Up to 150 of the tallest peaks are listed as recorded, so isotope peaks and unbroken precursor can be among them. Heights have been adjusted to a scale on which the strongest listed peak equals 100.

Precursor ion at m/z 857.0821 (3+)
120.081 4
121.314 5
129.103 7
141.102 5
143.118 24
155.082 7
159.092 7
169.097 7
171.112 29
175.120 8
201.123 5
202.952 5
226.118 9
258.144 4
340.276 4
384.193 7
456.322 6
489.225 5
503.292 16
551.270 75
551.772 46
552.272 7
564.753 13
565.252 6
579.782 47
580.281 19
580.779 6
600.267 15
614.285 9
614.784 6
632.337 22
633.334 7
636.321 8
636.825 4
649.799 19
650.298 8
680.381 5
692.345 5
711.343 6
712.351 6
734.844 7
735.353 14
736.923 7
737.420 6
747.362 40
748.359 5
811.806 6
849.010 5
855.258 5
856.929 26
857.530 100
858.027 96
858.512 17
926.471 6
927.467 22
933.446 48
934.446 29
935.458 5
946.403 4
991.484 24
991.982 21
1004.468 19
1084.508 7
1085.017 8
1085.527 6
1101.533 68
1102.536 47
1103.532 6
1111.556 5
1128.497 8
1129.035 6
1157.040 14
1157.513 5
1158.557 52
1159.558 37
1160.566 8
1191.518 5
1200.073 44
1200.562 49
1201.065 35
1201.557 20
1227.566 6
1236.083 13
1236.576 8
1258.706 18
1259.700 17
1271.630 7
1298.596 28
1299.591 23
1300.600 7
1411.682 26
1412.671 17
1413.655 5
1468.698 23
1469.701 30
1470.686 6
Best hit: VASGSGEPREEAGALGPAWDESQLR
Confidence in the match: 0.99
Mods: none | Intensity explained: 61% | Source protein: Hypoxia-inducible factor 1-alpha inhibitor (HIF1AN, Q9NWT6) | Residues: 9-33 | Residues whose order the peaks leave open: V1-A2, G4-S5, G6-E7, P8-G13, S22-L24
Assignments: 551.270 (y(9)++); 1101.533 (y(9)); 1158.557 (y(10)); 933.446 (y(7)); 579.782 (y(10)++); 1102.536 (y(9) 13C); 551.772 (y(9)++ 13C); 1200.073 (y(23)++); 747.362 (y(6)); 1159.558 (y(10) 13C); 1469.701 (b(16) 13C); 171.112 (b(2)); 934.446 (y(7) 13C); 1298.596 (b(14)); 1411.682 (b(15)); 991.484 (y(18)++); 143.118 (a(2)); 1299.591 (b(14) 13C); 1468.698 (b(16)); 632.337 (y(5)); 991.982 (y(18)++ 13C); 649.799 (b(14)++); 1004.468 (y(8)); 580.281 (y(10)++ 13C); 503.292 (y(4)); 226.118 (internal GPA); 614.285 (b(13)++); 636.321 (y(11)++); 1085.017 (y(20)++ 13C); 175.120 (y(1)); 1160.566 (y(10) 13C2); 650.298 (b(14)++ 13C); 734.844 (b(16)++); 159.092 (W immonium); 169.097 (internal PA); 155.082 (internal GP); 552.272 (y(9)++ 13C2); 1271.630 (y(11)); 384.193 (b(5)-H2O); 1300.600 (b(14) 13C2); 1084.508 (y(20)++); 580.779 (y(10)++ 13C2); 1103.532 (y(9) 13C2); 1227.566 (b(13)); 1085.527 (y(20)++ 13C2); 614.784 (b(13)++ 13C); 748.359 (y(6) 13C); 141.102 (internal PA-CO); 636.825 (y(11)++ 13C); 258.144 (b(3))

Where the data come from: Sample from Homo sapiens. The sample: strain: HEK293T; medium: DMEM with 10% fetal calf serum and 2 mM glutamine; method: Q Exactive, HCD, label-free. Fragmentation = HCD.